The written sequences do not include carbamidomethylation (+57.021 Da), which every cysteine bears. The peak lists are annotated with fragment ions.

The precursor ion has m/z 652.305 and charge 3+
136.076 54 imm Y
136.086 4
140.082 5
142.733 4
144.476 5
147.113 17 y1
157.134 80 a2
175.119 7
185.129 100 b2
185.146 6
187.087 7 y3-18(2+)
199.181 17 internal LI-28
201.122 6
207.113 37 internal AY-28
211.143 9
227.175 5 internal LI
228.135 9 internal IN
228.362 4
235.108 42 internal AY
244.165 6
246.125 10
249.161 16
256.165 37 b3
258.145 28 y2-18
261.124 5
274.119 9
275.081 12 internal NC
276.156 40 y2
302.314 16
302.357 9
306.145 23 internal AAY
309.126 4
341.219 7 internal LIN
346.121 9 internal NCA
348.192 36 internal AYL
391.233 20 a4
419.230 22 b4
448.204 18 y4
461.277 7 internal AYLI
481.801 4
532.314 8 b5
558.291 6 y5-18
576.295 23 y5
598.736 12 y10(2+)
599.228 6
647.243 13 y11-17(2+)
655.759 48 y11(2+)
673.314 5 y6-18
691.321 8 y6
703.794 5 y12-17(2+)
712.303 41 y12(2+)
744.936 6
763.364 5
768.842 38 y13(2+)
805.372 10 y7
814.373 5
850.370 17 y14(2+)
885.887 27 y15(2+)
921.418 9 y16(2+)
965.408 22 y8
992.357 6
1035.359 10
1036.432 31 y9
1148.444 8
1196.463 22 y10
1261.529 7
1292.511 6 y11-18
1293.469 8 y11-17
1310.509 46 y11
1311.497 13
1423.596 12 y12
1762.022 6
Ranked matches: {"LAAYLINCACNDKGDEK": 0.99}
Chemical formula: C81H131N23O29S2
Monoisotopic mass: 1953.8924 Da
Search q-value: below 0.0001
Stretches of unproven order: G14-D15

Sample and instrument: Species of origin: Giardia duodenalis assemblage B. The sample: strain: WBC6; material: trophozoites; genotype: wild type (untransfected); medium: modified TYI-S-33. Enzyme: trypsin. The spectra come from Q Exactive HF, and fragmentation was by HCD.